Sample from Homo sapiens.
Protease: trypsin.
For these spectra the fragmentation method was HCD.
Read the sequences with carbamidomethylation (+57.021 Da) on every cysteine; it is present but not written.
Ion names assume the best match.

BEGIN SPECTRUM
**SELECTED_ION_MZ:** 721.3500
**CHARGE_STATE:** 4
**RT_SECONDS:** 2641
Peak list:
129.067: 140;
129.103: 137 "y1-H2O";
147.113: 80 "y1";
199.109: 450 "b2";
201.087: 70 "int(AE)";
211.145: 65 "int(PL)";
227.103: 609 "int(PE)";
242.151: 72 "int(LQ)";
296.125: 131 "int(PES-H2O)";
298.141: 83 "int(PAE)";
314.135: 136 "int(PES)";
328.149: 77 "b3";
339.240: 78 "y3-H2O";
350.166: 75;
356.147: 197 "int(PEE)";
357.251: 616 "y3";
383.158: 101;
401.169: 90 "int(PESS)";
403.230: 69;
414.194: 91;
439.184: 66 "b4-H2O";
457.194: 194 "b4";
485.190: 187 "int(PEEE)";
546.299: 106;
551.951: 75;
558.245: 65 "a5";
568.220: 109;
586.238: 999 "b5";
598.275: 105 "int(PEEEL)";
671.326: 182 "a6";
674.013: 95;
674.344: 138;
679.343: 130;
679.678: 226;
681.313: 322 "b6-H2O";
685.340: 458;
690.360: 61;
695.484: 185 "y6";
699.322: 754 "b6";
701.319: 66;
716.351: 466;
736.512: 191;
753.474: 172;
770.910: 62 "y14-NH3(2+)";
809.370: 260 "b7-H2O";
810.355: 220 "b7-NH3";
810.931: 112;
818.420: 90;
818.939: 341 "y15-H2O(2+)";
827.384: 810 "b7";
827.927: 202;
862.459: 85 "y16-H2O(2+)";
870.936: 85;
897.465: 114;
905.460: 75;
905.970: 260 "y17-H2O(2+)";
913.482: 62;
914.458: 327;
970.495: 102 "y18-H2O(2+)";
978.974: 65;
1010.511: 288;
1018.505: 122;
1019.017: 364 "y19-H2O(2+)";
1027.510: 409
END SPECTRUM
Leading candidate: TPEEELQPESSPAETSACKDPLKPLK selected as M+1 (0.90)
Modifications: only the fixed ones; Protein match: Uncharacterized protein C1orf87 (C1orf87, Q8N0U7); Position in protein: 426-451; Protein's organism: Homo sapiens; Residues whose order the peaks leave open: T1-P2, P8-D20, P21-K23, P24-L25